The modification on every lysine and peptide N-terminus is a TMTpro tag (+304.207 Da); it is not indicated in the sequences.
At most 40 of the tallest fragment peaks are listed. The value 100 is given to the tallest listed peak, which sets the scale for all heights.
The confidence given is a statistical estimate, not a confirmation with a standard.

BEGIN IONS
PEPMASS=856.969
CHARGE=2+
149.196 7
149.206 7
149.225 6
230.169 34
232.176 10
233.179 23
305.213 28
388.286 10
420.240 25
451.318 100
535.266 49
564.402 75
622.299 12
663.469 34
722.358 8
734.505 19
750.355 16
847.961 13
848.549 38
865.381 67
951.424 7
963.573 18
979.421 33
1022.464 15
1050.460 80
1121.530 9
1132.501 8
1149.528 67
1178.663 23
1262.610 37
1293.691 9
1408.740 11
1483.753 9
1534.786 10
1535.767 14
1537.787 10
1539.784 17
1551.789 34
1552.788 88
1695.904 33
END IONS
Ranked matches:
- DDSQDNAVLK (confident)
Modified residues: only the fixed ones
Calculated mass: 1711.9238 Da
Explained intensity: 71%
Bond coverage: 9 of 9
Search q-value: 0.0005
Peptide ends: one end was not made by the enzyme
Order taken from the database: none
Peak labels:
ion	m/z
y1	451.318
b7	1050.460
y2	564.402
b8	1149.528
b5	865.381
b2	535.266
y5	848.549
b9	1262.610
y3	663.469
b6	979.421
intact tag	305.213
b1	420.240
y8	1178.663
y4	734.505
y6	963.573
b4	750.355
a7	1022.464
p-H2O++	847.961
b3	622.299
y9	1293.691
a8	1121.530
b8-NH3	1132.501
a4	722.358
a6	951.424

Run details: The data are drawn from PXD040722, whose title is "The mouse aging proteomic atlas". The sample was prepared from Mus musculus. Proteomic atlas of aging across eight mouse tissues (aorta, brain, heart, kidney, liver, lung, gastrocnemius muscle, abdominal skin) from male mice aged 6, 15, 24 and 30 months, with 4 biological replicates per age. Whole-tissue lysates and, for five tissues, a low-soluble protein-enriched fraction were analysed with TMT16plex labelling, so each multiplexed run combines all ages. Conditions of this sample: strain: C57BL/6J; genotype: wild type; mixed in run: ages 6, 15, 24 and 30 months. Digestion protease: trypsin. MS/MS acquired on Orbitrap Fusion Lumos.